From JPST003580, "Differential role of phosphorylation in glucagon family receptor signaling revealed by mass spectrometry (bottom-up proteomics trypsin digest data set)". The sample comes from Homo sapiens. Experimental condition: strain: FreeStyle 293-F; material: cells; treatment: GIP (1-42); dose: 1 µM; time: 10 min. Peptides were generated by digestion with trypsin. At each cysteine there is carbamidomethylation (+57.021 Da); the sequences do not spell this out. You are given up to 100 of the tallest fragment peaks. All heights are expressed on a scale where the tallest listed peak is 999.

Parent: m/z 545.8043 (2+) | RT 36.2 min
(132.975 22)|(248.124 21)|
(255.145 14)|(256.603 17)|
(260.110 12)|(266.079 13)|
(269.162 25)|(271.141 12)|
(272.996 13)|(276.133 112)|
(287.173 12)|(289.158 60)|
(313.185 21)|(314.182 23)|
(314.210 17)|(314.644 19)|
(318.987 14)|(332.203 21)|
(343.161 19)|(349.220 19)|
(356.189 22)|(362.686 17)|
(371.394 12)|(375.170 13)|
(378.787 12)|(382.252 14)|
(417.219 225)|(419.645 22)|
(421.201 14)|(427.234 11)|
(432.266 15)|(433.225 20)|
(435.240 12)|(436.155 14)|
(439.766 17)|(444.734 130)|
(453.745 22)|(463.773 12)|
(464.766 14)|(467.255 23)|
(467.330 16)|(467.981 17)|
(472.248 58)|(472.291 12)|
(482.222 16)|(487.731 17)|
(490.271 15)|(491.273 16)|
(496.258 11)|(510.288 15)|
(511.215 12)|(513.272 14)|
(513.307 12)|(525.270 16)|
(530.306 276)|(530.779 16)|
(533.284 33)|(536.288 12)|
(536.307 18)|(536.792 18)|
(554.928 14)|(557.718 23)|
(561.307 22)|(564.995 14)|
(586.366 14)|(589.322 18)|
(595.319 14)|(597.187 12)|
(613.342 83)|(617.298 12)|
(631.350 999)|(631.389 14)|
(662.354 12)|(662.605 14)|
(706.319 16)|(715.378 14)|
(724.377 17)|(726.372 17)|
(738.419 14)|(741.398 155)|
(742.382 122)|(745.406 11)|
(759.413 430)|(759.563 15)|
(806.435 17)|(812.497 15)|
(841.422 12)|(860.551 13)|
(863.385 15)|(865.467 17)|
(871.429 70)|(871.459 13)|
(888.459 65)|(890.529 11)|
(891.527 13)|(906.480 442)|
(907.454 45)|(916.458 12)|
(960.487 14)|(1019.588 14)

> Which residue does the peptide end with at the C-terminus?
That is arginine (R).

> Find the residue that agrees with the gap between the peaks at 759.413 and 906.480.
The gap equals 147.067 and corresponds to phenylalanine (F), which has a residue mass of 147.068.

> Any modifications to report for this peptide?
Nope.

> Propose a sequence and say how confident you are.
- AIFQTIQNR | high, 99%

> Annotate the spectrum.
int FQ = 276.133 | y2 = 289.158 | b3-H2O = 314.182 | b3 = 332.203 | y3 = 417.219 | y7-H2O(2+) = 444.734 | y7(2+) = 453.745 | int IFQT = 490.271 | y8(2+) = 510.288 | y4-NH3 = 513.272 | y4 = 530.306 | parent-H2O(2+) = 536.792 | b5 = 561.307 | y5-H2O = 613.342 | y5 = 631.350 | y6-H2O = 741.398 | y6-NH3 = 742.382 | y6 = 759.413 | y7-H2O = 888.459 | y7 = 906.480

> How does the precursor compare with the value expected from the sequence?
Calc. m/z 545.8038, error +0.9 ppm.